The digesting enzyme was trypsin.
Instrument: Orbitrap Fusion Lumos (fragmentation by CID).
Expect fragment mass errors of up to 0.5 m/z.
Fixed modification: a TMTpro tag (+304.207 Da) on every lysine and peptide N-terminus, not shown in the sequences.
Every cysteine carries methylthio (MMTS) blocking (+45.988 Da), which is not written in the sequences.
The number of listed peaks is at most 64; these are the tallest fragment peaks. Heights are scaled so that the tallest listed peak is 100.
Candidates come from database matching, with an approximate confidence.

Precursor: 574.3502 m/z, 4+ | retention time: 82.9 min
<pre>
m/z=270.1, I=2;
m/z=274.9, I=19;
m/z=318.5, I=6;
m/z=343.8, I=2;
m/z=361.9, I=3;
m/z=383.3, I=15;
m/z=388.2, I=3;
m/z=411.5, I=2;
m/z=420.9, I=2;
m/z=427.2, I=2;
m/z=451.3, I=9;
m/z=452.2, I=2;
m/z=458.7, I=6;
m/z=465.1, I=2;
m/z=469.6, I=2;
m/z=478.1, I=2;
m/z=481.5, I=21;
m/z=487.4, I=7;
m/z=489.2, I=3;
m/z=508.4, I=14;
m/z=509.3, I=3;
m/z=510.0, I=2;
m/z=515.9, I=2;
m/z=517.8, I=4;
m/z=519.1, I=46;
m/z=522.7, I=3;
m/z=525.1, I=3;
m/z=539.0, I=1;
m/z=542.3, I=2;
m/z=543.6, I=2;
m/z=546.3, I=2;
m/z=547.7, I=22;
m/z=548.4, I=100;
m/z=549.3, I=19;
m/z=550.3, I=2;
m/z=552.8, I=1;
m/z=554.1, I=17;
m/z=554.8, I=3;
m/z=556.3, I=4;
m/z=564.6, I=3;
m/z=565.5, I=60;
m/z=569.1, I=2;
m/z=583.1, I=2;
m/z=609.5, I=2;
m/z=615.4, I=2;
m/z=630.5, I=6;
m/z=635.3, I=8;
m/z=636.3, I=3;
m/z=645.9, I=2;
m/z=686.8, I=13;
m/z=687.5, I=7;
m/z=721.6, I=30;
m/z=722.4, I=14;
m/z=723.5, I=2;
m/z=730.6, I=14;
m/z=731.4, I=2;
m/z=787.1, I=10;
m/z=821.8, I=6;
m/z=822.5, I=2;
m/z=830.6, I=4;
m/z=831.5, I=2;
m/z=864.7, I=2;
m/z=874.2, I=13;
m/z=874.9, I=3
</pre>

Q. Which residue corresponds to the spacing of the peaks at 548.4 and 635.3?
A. The difference is 86.9, which corresponds to serine (S), residue mass 87.0.

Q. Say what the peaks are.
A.
274.9 → y2++
451.3 → y1
508.4 → b3++
548.4 → y2
549.3 → y2 M+1
635.3 → y3
636.3 → y3 M+1
686.8 → b6++
721.6 → b7-H2O++
730.6 → b7++
787.1 → b8++
830.6 → b9++
874.2 → b10++

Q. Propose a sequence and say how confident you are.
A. FKMPFLSISSPK, probability 99%

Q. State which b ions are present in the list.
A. b3, b6, b7, b8, b9 and b10.

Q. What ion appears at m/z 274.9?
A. m/z 274.9 is labelled y2++, which refers to the last 2 residues (PK), charge 2+.

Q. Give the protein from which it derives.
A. Neuroblast differentiation-associated protein AHNAK (AHNAK, Q09666), residues 3403 to 3414.